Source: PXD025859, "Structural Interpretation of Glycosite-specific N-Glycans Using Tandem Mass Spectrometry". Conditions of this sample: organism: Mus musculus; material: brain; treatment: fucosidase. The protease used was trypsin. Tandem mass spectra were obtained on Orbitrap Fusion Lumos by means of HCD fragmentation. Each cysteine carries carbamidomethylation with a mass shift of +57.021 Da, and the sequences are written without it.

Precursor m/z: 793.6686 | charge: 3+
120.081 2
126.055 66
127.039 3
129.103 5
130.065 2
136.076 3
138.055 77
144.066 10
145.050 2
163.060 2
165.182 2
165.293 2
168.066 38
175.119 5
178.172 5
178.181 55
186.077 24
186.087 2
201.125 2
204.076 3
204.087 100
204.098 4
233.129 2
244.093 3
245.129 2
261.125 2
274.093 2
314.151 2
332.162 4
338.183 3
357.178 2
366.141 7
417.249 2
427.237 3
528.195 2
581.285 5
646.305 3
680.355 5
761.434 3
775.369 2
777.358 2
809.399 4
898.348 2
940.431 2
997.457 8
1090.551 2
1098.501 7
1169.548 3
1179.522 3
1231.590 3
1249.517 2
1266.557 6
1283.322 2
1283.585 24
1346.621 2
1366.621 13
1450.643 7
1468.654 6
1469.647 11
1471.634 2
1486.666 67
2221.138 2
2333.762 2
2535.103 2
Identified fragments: 175.12 y1 | 338.18 y2 | 581.29 y4 | 680.36 y5 | 809.40 y6 | 940.43 y7 | 997.46 y8 | 1098.50 y9 | 1169.55 y10 | 186.09 b2 | 332.16 y5-NH3²⁺ | 138.06 ox HexNAc fragment | 144.07 ox HexNAc fragment | 168.07 ox HexNAc-2H2O | 186.08 ox HexNAc-H2O | 204.09 ox HexNAc | 366.14 ox HexHexNAc | 528.20 ox Hex2HexNAc | 1283.59 Y0 | 1486.67 Y1 | 136.08 imm(Y)
Peptide candidates:
#1 N(HexNAc3Hex3)ATGMEVGWYR (prob. 90%)
Mods: an N-glycan of composition HexNAc3Hex3 on N1 | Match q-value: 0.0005 | Measured neutral mass: 2377.984 Da | Order not shown by the fragments: G8-W9